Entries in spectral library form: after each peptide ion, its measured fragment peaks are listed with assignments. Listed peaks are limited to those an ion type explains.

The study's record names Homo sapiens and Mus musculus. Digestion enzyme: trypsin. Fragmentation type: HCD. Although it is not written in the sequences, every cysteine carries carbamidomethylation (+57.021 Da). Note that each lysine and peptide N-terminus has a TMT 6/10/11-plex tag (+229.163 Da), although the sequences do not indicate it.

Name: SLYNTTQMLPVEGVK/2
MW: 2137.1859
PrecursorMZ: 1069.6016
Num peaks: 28
230.17 93 intact tag
289.21 17 a1
317.20 37 b1
326.17 6 int PVE
376.27 66 y1
402.29 22 a2
430.29 47 b2
475.34 14 y2
532.36 57 y3
565.36 7 a3
593.35 39 b3
615.37 10 y9++
661.40 24 y4
707.39 28 b4
764.43 11 y12-H2O++
808.43 32 b5
839.51 8 y6-H2O
857.53 100 y6
909.49 20 b6
970.60 23 y7
1019.53 20 b7-H2O
1037.54 50 b7
1061.09 11 p-NH3++
1101.64 16 y8
1151.57 8 b8-NH3
1168.58 52 b8
1229.72 10 y9
1281.68 29 b9
Reliability: confident, 99%

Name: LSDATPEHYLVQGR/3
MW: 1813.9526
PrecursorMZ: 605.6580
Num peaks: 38
110.07 67 immonium H
136.08 5 immonium Y
158.09 7 y1-NH3
175.12 16 y1
199.11 10 int TP
227.10 8 int PE
230.17 25 intact tag
232.14 7 y2
267.11 6 int EH
273.13 11 int HY-CO
277.15 5 int YL
301.13 11 int HY
315.26 5 a1
343.17 8 y3-NH3
343.25 12 b1
360.20 13 y3
364.16 7 int PEH
430.29 7 b2
436.74 36 y7++
442.24 5 y4-NH3
459.27 33 y4
531.77 7 b8-H2O++
532.27 8 b8-H2O++ M+1
540.78 30 b8++
545.31 73 b3
549.79 13 y9++
572.35 74 y5
616.35 52 b4
622.31 13 b9++
689.40 16 a5
699.39 21 b5-H2O
717.40 74 b5
735.41 100 y6
872.47 29 y7
915.50 15 a7
943.49 53 b7
1001.51 15 y8
1098.57 23 y9
Reliability: confident, 99%

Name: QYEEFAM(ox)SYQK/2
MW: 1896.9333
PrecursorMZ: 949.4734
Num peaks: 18
230.17 100 intact tag
330.23 12 a1
358.23 30 b1
376.27 28 y1
493.29 8 a2
504.33 7 y2
521.29 11 b2
650.33 16 b3
667.40 16 y3
754.43 9 y4
779.37 16 b4
837.47 10 y5-CH4SO
898.45 13 a5
908.50 7 y6-CH4SO
917.47 27 p-CH4SO++
926.44 10 b5
1080.52 6 b7-CH4SO
1313.65 7 y9-CH4SO
Reliability: confident, 99%

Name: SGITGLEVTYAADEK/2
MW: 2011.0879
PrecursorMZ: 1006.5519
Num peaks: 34
230.17 100 intact tag
289.21 7 a1
317.20 14 b1
346.23 4 a2
374.22 27 b2
376.28 48 y1
459.31 28 a3
487.31 32 b3
505.32 56 y2
588.36 17 b4
620.35 13 y3
645.38 23 b5
691.38 14 y4
730.46 13 a6
758.46 15 b6
762.42 14 y5
887.50 37 b7
925.48 12 y6
958.57 4 a8
986.57 16 b8
997.54 5 p-H2O++
1026.53 14 y7
1069.61 6 b9-H2O
1087.62 12 b9
1125.60 7 y8
1232.68 5 b10-H2O
1250.68 4 b10
1254.65 7 y9
1321.71 6 b11
1392.75 3 b12
1424.75 5 y11
1507.77 6 b13
1525.80 5 y12
1636.81 3 b14
Reliability: confident, 99%

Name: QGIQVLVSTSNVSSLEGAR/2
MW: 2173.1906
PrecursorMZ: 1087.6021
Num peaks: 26
158.09 10 y1-NH3
175.12 32 y1
230.17 95 intact tag
286.15 9 y3-NH3
303.18 46 y3
330.23 46 a1
358.23 64 b1
415.25 68 b2
500.34 49 a3
528.33 65 b3
628.40 22 a4
656.39 100 b4
719.36 13 y7
727.46 20 a5
755.46 79 b5
868.54 63 b6
967.61 50 b7
1019.51 22 y10
1120.55 20 y11
1189.57 11 y12-H2O
1207.59 61 y12
1306.65 49 y13
1419.74 49 y14
1518.80 31 y15
1629.85 11 y16-NH3
1646.86 27 y16
Reliability: confident, 99%